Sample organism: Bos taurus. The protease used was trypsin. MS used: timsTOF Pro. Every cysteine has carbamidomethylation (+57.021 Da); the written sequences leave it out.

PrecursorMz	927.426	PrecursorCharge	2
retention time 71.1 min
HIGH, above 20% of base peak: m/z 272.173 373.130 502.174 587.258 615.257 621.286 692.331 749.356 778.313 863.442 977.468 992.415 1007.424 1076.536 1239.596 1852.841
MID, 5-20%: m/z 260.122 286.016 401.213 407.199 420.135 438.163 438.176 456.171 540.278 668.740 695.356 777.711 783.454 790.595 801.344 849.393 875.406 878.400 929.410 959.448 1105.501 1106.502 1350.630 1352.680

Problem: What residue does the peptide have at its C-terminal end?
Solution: The residue is arginine (R).

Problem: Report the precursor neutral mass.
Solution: First m/z − 1.00728, then × 2: 1852.837 Da.

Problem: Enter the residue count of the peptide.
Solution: It has 17 residues.

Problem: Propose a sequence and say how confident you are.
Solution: GDEAELYVDIGAYGEPR
Reliability: secure, 99%
Could also be: none close

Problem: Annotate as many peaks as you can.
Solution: y9+ = 977.468 | y10+ = 1076.536 | y7+ = 749.356 | b6+ = 615.257 | y11+ = 1239.596 | b5+ = 502.174 | b7+ = 778.313 | b4+ = 373.130 | y6+ = 692.331 | b9+ = 992.415 | y2+ = 272.173 | b10+ M+1 = 1106.502 | y9-H2O+ = 959.448 | y12+ = 1352.680 | b10+ = 1105.501 | y3+ = 401.213